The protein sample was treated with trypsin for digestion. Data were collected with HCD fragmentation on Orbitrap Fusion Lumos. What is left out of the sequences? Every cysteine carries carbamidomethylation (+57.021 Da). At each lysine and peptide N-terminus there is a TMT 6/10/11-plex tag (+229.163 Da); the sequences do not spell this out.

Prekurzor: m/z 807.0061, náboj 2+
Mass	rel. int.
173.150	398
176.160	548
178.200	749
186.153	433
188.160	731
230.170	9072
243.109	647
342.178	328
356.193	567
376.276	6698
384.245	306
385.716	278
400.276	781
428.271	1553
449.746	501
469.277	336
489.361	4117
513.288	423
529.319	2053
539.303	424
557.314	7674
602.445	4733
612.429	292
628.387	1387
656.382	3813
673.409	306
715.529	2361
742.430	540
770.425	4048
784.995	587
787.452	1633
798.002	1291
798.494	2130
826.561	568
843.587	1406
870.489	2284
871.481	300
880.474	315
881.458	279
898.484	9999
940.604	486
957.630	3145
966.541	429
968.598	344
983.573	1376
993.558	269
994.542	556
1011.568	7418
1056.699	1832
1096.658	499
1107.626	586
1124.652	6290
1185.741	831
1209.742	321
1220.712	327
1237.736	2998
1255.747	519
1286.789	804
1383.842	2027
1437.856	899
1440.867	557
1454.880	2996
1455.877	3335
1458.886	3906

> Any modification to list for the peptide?
No reportable modification.

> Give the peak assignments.
tag ion: 230.170
internal NQ: 243.109
internal VNQ: 342.178
internal NQI: 356.193
y1: 376.276
a2: 400.276
b2: 428.271
internal NQIL: 469.277
y2: 489.361
a3: 529.319
b3-18: 539.303
b3: 557.314
y3: 602.445
a4: 628.387
b4: 656.382
y4: 715.529
a5: 742.430
b5: 770.425
p-18^2: 798.002
p-17^2: 798.494
y5-17: 826.561
y5: 843.587
a6: 870.489
b6-18: 880.474
b6-17: 881.458
b6: 898.484
y6-17: 940.604
y6: 957.630
a7: 983.573
b7-18: 993.558
b7-17: 994.542
b7: 1011.568
y7: 1056.699
a8: 1096.658
b8-17: 1107.626
b8: 1124.652
y8: 1185.741
a9: 1209.742
b9-17: 1220.712
b9: 1237.736
y9: 1286.789

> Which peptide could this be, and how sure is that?
- PTEVNQILIK - very strong